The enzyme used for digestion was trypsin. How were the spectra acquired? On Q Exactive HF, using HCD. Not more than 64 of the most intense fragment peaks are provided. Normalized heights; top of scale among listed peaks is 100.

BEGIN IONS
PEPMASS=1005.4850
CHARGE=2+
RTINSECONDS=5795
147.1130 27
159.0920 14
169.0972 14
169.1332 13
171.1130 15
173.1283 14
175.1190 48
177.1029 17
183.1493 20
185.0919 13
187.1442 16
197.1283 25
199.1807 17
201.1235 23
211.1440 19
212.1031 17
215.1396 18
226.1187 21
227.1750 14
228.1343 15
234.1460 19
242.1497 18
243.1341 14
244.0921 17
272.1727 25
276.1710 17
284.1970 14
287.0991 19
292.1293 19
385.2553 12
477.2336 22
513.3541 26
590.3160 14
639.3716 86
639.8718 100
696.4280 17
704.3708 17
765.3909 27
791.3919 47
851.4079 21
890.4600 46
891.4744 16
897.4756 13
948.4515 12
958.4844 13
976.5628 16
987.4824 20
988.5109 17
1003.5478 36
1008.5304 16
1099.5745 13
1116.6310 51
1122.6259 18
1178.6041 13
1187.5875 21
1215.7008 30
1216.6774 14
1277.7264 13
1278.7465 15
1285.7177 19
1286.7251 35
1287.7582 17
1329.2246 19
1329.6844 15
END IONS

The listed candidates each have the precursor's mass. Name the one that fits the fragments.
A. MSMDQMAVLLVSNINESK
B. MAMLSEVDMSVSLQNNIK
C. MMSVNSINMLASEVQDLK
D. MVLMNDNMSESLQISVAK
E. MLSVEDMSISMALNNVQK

Answer: A, MSMDQMAVLLVSNINESK.

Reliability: very high
Marked peaks:
| m/z | ion |
|---|---|
| 147.1130 | y1 |
| 234.1460 | y2 |
| 284.1970 | int AVL |
| 477.2336 | y4 |
| 590.3160 | y5 |
| 791.3919 | y7 |
| 890.4600 | y8 |
| 1003.5478 | y9 |
| 1116.6310 | y10 |
| 1215.7008 | y11 |
| 1286.7251 | y12 |